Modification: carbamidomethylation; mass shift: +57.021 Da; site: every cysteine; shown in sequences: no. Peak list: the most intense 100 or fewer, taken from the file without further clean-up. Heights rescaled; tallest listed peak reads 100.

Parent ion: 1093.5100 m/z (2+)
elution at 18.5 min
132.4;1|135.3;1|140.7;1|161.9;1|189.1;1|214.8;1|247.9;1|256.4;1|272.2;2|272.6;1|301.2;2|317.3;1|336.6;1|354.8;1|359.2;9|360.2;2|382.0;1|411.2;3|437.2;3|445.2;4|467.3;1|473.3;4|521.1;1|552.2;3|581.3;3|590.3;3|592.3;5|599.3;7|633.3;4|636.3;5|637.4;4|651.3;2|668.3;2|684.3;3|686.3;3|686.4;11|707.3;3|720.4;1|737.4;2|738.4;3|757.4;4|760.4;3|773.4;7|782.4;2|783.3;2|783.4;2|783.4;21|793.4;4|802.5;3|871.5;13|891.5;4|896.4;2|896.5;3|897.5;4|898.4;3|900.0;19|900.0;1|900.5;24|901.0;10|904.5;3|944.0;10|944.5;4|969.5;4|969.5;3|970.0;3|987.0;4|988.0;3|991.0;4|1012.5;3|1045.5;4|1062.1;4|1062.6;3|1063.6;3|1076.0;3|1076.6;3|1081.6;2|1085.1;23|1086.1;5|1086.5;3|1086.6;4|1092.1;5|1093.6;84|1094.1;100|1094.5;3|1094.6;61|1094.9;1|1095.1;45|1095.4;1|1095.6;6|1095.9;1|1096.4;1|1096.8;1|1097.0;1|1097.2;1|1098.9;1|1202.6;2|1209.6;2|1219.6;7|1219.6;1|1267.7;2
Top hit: VNSSGPGSSFGELALM[Oxidation]YNSPR
Conf.: 0.99
Molecular formula: C93H144N26O33S
Calculated monoisotopic mass: 2185.0110 Da
Intensity explained: 20%
Bonds covered: 15 of 20
Protein: cAMP-dependent protein kinase regulatory subunit (BCY1, P07278)
Position in protein: 238-258
Stretches of unproven order: V1-N2, P6-G7, F10-G11, E12-L13, P20-R21
Ion assignments:
| m/z | ion |
|---|---|
| 272.2 | y2 |
| 301.2 | b3 |
| 359.2 | y3 |
| 445.2 | b5 |
| 473.3 | y4 |
| 581.3 | b7-H2O |
| 599.3 | b7 |
| 636.3 | y5 |
| 668.3 | b8-H2O |
| 686.4 | b8 |
| 707.3 | y12 2+ |
| 773.4 | b9 |
| 783.4 | y6 |
| 871.5 | y16 2+ |
| 896.5 | y7 |
| 900.0 | y17 2+ |
| 987.0 | y19 2+ |
| 1062.6 | y9-H2O |
| 1202.6 | b13-NH3 |
| 1209.6 | y10 |
| 1219.6 | b13 |

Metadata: The sample originates from Saccharomyces cerevisiae. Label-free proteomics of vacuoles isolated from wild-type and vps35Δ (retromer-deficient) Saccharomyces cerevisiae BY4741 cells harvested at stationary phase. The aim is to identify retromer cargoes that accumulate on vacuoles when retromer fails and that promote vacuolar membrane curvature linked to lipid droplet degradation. The sample: strain: BY4741; material: isolated vacuoles; genotype: wild type; time: stationary phase. The peptides come from proteins digested with trypsin. Fragment m/z values are accurate only to about 0.5.